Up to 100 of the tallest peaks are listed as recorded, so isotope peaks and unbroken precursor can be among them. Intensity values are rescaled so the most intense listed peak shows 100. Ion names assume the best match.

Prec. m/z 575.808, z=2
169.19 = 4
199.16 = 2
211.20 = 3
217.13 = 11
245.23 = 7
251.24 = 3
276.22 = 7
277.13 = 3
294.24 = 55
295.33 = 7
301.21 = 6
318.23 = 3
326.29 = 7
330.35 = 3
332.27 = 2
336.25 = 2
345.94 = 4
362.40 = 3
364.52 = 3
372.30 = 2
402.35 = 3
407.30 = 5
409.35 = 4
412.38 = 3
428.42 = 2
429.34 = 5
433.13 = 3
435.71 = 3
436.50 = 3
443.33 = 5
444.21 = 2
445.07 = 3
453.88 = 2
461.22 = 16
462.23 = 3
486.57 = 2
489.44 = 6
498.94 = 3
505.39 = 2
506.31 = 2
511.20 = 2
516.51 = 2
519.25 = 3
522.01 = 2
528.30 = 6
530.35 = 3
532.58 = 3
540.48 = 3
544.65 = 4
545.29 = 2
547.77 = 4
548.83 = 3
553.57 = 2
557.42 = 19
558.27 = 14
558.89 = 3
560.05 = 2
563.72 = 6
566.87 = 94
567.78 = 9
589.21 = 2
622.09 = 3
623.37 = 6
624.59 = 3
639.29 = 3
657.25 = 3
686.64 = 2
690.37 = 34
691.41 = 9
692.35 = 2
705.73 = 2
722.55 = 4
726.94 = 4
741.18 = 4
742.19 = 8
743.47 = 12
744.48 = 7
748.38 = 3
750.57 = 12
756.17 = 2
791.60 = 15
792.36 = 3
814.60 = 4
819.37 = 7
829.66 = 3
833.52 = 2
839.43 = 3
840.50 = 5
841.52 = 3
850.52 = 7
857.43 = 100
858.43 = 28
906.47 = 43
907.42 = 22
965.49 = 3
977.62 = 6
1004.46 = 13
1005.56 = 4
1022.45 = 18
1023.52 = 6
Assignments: 294.24 y2; 623.37 y5; 850.52 y7; 965.49 y8; 1022.45 y9; 528.30 b5; 857.43 b8; 1004.46 b9; 511.20 b5-17; 839.43 b8-18; 566.87 parent-18^2; 858.43 b8+i; 1005.56 b9+i; 1023.52 y9+i
Suggested sequence: KGDQVTIDFK
Posterior probability: 0.99
Alternative assignments: none close
Mods: none | Backbone bonds with an ion: 6 of 9 | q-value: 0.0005 | Neutral mass: 1149.601 Da | Residues the ladder does not order: Q4-V5, T6-D8

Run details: The study covers Bathymodiolus thermophilus and Bathymodiolus azoricus. Sample conditions: material: gill tissue. The digest was prepared with trypsin. Fragment tolerance: 0.5 m/z.